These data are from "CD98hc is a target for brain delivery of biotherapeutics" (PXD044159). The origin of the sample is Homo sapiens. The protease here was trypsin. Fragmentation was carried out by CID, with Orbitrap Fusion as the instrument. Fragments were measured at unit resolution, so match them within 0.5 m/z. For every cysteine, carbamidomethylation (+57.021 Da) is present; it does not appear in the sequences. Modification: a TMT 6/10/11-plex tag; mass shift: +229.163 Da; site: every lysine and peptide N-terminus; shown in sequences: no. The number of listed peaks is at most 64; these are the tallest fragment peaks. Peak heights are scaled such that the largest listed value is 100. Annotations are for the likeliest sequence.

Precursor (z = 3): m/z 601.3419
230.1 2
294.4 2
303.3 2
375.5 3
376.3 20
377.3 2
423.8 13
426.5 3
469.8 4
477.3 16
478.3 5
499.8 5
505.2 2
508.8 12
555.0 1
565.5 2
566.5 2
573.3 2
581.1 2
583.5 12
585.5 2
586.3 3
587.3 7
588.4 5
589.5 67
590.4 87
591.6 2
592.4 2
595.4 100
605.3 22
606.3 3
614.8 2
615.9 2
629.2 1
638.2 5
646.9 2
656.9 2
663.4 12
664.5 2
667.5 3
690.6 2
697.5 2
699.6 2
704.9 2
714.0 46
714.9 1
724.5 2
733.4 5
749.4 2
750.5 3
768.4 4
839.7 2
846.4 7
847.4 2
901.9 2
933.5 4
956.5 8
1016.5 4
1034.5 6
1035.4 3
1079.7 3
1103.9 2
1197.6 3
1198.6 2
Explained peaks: 376.3 = y1 +K, 477.3 = y2 +T, 605.3 = y3 +Q, 303.3 = y3++, 768.4 = y4 +Y, 956.5 = y6 +ST, 586.3 = b4, 733.4 = b5 +F, 846.4 = b6 +L, 423.8 = b6++, 933.5 = b7 +S, 1034.5 = b8 +T, 1197.6 = b9 +Y, 663.4 = b10++ +Q, 714.0 = b11++ +T, 587.3 = y3-H2O, 469.8 = y6-H2O++, 749.4 = y11-H2O++, 1016.5 = b8-H2O, 508.8 = b8-H2O++, 590.4 = b9-H2O++, 595.4 = parent-H2O+++, 377.3 = y1 M+1, 478.3 = y2 M+1, 606.3 = y3 M+1, 847.4 = b6 M+1, 1035.4 = b8 M+1, 1198.6 = b9 M+1
Proposed sequence: GIADFLSTYQTK (99%)
Monoisotopic mass: 1801.0027 Da | Intensity explained: 72% | Backbone bonds with an ion: 8 of 11 | Protein: Fibrinogen gamma chain (FGG, P02679) | Measured neutral mass: 1801.004 Da